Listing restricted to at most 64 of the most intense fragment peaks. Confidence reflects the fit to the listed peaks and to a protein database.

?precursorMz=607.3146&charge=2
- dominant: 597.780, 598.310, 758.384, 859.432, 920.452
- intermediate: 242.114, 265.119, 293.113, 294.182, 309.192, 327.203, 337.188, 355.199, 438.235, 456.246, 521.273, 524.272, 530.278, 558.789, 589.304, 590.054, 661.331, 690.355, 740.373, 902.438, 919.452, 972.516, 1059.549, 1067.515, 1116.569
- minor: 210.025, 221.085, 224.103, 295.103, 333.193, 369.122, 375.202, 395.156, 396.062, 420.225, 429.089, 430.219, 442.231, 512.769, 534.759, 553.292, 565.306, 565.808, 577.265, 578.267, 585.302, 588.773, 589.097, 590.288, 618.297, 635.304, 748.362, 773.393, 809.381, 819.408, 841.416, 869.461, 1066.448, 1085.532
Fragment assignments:
mz,ion
294.182,y2
524.272,y4
661.331,y5
758.384,y6
859.432,y7
430.219,y7^2+
972.516,y8
1059.549,y9
530.278,y9^2+
1116.569,y10
558.789,y10^2+
242.114,b3
355.199,b4
456.246,b5
690.355,b7
920.452,b9
1067.515,b10
740.373,y6-H2O
841.416,y7-H2O
521.273,y9-H2O^2+
224.103,b3-H2O
337.188,b4-H2O
438.235,b5-H2O
773.393,b8-H2O
902.438,b9-H2O
327.203,a4
598.310,precursor-H2O^2+
ID: PGSITPHTEFK
Est. probability: 99%
Calculated mass: 1212.6139 Da
Precursor mass error: +0.6 ppm
Intensity explained: 73%
Backbone bonds with an ion: 9 of 10
From protein: Elongation factor Tu (tuf, P64028)
Observed mass: 1212.615 Da
Cleavage: one end was not made by the enzyme

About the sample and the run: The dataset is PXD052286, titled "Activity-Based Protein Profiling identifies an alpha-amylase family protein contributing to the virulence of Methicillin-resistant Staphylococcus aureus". Species sampled: Staphylococcus aureus. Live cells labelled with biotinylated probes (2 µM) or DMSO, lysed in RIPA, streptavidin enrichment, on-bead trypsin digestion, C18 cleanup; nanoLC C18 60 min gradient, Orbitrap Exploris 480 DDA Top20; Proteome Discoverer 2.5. Protease: trypsin. MS2 fragmentation method: CID.